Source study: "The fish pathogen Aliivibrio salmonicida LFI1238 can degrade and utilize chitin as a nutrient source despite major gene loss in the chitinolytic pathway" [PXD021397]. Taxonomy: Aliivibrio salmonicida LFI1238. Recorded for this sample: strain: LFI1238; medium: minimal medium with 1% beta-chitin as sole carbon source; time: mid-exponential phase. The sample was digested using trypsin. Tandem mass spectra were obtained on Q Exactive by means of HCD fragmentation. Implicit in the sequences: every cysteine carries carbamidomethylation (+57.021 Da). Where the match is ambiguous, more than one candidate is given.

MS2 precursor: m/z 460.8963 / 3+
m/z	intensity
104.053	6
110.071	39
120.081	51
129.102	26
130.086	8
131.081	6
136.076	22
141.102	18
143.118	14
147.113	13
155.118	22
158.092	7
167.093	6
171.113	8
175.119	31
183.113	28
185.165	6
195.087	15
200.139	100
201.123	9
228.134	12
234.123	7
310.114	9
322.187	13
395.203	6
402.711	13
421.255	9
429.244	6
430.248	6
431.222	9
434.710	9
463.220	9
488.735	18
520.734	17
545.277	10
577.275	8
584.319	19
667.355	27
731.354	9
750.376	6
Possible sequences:
1. NIIDGHM[Oxidation]YVFR, probability 99%
PTMs: oxidation on M7
Theoretical neutral mass: 1379.6656 Da
Bonds covered: 9 of 10
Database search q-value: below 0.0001
Measured neutral mass: 1379.667 Da
Fragment assignments:
y1	175.119
y2	322.187
y3	421.255
y4	584.319
y5	731.354
y6²⁺	434.710
y7²⁺	463.220
y8²⁺	520.734
y9²⁺	577.275
b2	228.134
y1-NH3	158.092
y5-CH4SO	667.355
y6-CH4SO²⁺	402.711
y7-CH4SO²⁺	431.222
y8-CH4SO²⁺	488.735
y9-CH4SO²⁺	545.277
a2	200.139
int GH-CO	167.093
int GH	195.087
int DGH	310.114
Imm-M	104.053
Imm-H	110.071
Imm-F	120.081
Imm-Y	136.076